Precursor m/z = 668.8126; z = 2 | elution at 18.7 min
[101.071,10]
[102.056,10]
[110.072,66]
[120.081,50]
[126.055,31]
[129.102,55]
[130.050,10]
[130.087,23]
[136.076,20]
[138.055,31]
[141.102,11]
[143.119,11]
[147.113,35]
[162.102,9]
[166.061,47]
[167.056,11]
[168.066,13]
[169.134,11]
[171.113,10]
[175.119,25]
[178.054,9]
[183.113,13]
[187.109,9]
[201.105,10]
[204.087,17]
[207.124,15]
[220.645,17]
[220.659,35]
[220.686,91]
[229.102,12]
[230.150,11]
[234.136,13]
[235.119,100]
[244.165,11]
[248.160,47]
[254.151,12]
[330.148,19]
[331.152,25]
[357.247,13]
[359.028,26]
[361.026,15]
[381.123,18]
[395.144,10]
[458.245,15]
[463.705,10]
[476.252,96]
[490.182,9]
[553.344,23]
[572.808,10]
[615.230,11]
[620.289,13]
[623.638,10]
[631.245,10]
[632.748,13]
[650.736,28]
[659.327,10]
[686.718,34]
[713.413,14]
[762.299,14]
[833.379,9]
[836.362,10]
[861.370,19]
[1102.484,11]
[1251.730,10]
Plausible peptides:
  PHC(+57.02)GYFVPMTK (0.99)
Formula: C61H89N15O15S2 | Calculated mass: 1335.6104 Da | Mass error: +0.2 ppm | Intensity explained: 46% | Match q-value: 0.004 | From protein: Tyrosine--tRNA ligase, cytoplasmic (TYS1, P36421) | Protein's organism: Saccharomyces cerevisiae | Neutral mass: 1335.611 Da
Matched peaks:
- 110.07: immonium H
- 120.08: immonium F
- 129.10: y1-H2O
- 130.09: y1-NH3
- 136.08: immonium Y
- 147.11: y1
- 207.12: a2
- 230.15: y2-H2O
- 235.12: b2
- 248.16: y2
- 330.15: PMT internal
- 381.12: C(+57.02)GY internal
- 395.14: b3
- 458.25: y4-H2O
- 476.25: y4
- 615.23: b5
- 620.29: y10++
- 762.30: b6
- 833.38: a7
- 861.37: b7

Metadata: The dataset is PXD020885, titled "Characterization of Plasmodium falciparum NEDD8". Species of origin: Saccharomyces cerevisiae. The sample: strain: BY4741; material: anti-HA immunoprecipitate of cell lysate; genotype: wild type; treatment: anti-HA immunoprecipitation; medium: YPD; extract: in-gel tryptic digest. Proteolytic enzyme: trypsin. Fragmentation by HCD; spectra measured on Q Exactive HF.